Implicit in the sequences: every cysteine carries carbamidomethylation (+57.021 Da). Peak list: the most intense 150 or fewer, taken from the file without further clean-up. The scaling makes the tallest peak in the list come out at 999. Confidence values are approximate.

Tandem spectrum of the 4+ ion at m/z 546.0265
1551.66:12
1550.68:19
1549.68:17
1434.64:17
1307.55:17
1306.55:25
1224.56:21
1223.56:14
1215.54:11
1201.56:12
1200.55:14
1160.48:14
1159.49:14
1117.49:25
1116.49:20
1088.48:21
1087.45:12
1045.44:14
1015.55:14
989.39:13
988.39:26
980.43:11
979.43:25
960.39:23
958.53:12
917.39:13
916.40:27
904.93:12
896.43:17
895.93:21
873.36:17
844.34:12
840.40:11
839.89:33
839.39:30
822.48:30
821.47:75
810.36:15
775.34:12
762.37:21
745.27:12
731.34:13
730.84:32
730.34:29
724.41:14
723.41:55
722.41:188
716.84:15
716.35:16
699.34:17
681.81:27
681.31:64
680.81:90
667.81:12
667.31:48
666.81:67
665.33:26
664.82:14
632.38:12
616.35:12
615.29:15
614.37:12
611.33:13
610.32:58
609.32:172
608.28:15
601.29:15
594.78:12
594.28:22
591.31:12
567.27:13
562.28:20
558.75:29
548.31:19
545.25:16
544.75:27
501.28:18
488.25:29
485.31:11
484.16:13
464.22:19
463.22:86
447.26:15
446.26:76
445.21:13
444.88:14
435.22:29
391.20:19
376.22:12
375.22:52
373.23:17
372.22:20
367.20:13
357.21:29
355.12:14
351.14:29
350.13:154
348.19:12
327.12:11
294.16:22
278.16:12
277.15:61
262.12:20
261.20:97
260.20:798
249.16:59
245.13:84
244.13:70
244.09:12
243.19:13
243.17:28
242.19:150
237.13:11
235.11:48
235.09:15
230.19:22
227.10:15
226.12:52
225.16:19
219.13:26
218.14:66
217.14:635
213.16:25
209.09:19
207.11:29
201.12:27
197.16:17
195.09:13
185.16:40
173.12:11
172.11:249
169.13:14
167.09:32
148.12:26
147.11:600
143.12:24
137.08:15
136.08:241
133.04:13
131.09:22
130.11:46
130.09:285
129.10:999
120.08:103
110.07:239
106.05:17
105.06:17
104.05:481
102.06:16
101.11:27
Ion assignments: 147.11 [y1 +K], 260.20 [y2 +I], 375.22 [y3 +D], 446.26 [y4 +A], 609.32 [y5 +Y], 722.41 [y6 +L], 821.47 [y7 +V], 958.53 [y8 +H], 1015.55 [y9 +G], 904.93 [y15++], 245.13 [b2 +ML], 488.25 [b4 +KD], 616.35 [b5 +K], 1223.56 [b10], 680.81 [b11++ +H], 730.34 [b12++ +V], 129.10 [y1-H2O], 130.09 [y1-NH3], 242.19 [y2-H2O], 243.17 [y2-NH3], 357.21 [y3-H2O], 591.31 [y5-H2O], 895.93 [y15-H2O++], 217.14 [a2], 167.09 [internal-GH-CO], 185.16 [internal-VL-CO], 195.09 [internal-GH], 207.11 [internal-YA-CO], 213.16 [internal-VL], 235.11 [internal-YA], 237.13 [internal-HV], 244.09 [internal-NE], 244.13 [internal-KD], 249.16 [internal-LY-CO], 262.12 [internal-FN], 277.15 [internal-LY], 294.16 [internal-GHV], 348.19 [internal-LYA], 350.13 [internal-YAD], 355.12 [internal-CGH], 372.22 [internal-KDK], 391.20 [internal-DKF], 447.26 [internal-VLYA], 463.22 [internal-LYAD], 484.16 [internal-ECGH], 485.31 [internal-LKDK], 101.11 [immonium K], 102.06 [immonium E], 104.05 [immonium M], 110.07 [immonium H], 120.08 [immonium F], 133.04 [immonium C(cam)], 136.08 [immonium Y], 105.06 [immonium M isotope], 130.11 [y1-H2O isotope], 131.09 [y1-NH3 isotope], 137.08 [immonium Y isotope], 148.12 [y1 isotope], 218.14 [a2 isotope], 243.19 [y2-H2O isotope], 261.20 [y2 isotope], 278.16 [internal-LY isotope], 351.14 [internal-YAD isotope], 376.22 [y3 isotope], 464.22 [internal-LYAD isotope], 610.32 [y5 isotope], 611.33 [y5 2nd isotope], 681.31 [b11++ isotope], 681.81 [b11++ 2nd isotope], 723.41 [y6 isotope], 724.41 [y6 2nd isotope], 730.84 [b12++ isotope], 731.34 [b12++ 2nd isotope], 822.48 [y7 isotope], 896.43 [y15-H2O++ isotope], 1224.56 [b10 isotope]
Plausible peptides:
#1 MLKDKFNECGHVLYADIK [firm]
PTMs: only the fixed ones
Elemental formula: C97H153N25O28S2
Calculated mass: 2180.0758 Da
Share of listed intensity explained: 81%
Backbone bonds with an ion: 13 of 17
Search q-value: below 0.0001
Protein match: Heterogeneous nuclear ribonucleoprotein M (HNRNPM, P52272)
Residues whose order the peaks leave open: M1-L2, F6-C9

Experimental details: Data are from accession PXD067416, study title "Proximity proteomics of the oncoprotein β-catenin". Biological source: Homo sapiens. Sample details: strain: HEK293T; material: cells, streptavidin pull-down of biotinylated proteins; treatment: biotin; dose: 500 µM biotin; time: 3 h biotin labelling; medium: DMEM with 10% fetal bovine serum. Digestion of the proteins employed trypsin. For these measurements the instrument was LTQ Orbitrap Velos and fragmentation was done by HCD.